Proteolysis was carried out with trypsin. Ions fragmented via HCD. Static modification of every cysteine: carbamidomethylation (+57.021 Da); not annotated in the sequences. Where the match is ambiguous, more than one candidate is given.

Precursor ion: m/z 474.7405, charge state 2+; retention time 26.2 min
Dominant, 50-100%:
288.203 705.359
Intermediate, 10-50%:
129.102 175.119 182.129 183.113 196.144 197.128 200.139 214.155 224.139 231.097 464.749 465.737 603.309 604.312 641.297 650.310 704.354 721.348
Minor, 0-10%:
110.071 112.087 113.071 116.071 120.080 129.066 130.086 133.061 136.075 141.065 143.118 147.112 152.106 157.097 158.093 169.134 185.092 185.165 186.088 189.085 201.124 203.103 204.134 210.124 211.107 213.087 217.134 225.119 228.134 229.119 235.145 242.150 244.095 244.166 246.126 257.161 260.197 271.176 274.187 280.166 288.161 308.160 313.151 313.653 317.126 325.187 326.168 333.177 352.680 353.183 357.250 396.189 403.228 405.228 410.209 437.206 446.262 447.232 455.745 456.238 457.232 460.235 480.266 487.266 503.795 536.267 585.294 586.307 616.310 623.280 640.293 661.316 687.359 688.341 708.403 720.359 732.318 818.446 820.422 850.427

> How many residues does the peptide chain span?
8 residues.

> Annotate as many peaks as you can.
y1 175.12
y2 274.19
y3 405.23
y4 536.27
y5 650.31
y6 721.35
y7 820.42
b2 228.13
y1-NH3 158.09
y2-NH3 257.16
b2-H2O 210.12
b2-NH3 211.11
b4-NH3 396.19
a2 200.14
a3 271.18
prec-H2O++ 465.74
imm. R-NH3 112.09

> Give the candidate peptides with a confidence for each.
QVANMMVR - 99%

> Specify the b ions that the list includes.
b2.

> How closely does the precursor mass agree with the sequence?
The expected m/z is 474.7413, making the error -1.7 ppm.